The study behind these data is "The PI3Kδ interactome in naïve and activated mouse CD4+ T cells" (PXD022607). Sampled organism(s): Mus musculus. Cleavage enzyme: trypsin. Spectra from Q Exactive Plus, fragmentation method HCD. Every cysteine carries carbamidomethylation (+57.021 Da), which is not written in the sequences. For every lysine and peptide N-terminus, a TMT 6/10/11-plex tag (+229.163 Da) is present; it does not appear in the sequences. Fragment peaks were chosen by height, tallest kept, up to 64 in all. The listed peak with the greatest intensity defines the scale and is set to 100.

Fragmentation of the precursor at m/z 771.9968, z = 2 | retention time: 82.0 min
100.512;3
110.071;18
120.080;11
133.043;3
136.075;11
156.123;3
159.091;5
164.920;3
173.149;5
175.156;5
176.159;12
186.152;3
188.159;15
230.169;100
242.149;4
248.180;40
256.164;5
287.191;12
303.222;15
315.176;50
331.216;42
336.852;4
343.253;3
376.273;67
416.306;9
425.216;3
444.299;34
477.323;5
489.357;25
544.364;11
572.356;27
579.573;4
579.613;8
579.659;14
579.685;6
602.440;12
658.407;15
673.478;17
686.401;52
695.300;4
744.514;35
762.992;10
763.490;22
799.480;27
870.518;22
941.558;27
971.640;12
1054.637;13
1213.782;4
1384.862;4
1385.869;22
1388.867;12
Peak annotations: 376.273 is y1 +K, 489.357 is y2 +L, 602.440 is y3 +L, 673.478 is y4 +A, 744.514 is y5 +A, 971.640 is y7 +NI, 331.216 is b1 +T, 444.299 is b2 +L, 572.356 is b3 +Q, 686.401 is b4 +N, 799.480 is b5 +I, 870.518 is b6 +A, 941.558 is b7 +A, 1054.637 is b8 +L, 303.222 is a1, 416.306 is a2, 544.364 is a3, 658.407 is a4, 762.992 is parent-18^2, 763.490 is parent-17^2, 242.149 is int. LQ, 256.164 is int. IAA, 230.169 is cleaved tag
Plausible peptides: {"TLQNIAALLK": "99%"}
Calculated mass: 1541.9911 Da
Precursor mass error: -7.8 ppm
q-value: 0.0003
From protein: Conserved oligomeric Golgi complex subunit 7 (Cog7, Q3UM29)
Location: 732-741
Species: Mus musculus
Order taken from the database: none